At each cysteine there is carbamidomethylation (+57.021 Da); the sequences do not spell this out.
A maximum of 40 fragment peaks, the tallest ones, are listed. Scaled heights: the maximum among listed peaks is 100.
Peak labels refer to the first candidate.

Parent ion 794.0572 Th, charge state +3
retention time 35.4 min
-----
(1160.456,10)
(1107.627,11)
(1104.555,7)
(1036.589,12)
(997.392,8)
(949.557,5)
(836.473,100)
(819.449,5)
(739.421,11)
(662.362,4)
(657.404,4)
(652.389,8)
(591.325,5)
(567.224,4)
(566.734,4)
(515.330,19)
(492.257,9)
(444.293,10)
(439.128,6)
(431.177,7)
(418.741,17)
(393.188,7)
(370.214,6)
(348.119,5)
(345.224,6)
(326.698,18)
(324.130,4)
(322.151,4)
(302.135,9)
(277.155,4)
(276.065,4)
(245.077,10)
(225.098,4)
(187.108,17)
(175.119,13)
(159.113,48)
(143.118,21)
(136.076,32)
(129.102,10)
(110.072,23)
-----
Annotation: [(175.119, "y1"), (345.224, "y3"), (444.293, "y4"), (515.330, "y5"), (652.389, "y6"), (326.698, "y6 2+"), (739.421, "y7"), (370.214, "y7 2+"), (836.473, "y8"), (418.741, "y8 2+"), (949.557, "y9"), (1036.589, "y10"), (1107.627, "y11"), (187.108, "b2"), (302.135, "b3"), (431.177, "b4"), (997.392, "b8"), (1160.456, "b9"), (819.449, "y8-NH3"), (159.113, "a2"), (225.098, "int(SH)"), (245.077, "int(DE)"), (276.065, "int(DC)"), (277.155, "int(YL)"), (322.151, "int(PSH)"), (393.188, "int(PSHA)"), (439.128, "int(DCY)"), (492.257, "int(PSHAV)"), (567.224, "int(YKDC)"), (591.325, "int(PSHAVV)"), (110.072, "immonium H"), (136.076, "immonium Y")]
Candidate peptides: {"SVDEYKDCYLASIPSHAVVAR": "99%"}
Formula: C104H162N28O34S | Calculated mass: 2379.1529 Da | Precursor error: -1.3 ppm | Bond coverage: 15 of 20 | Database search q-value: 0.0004

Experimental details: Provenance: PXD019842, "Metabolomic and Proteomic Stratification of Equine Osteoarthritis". The sample derives from Equus caballus. Experimental condition: material: synovial fluid; extract: native (no depletion). The proteins had been digested by trypsin. Instrument: Q Exactive.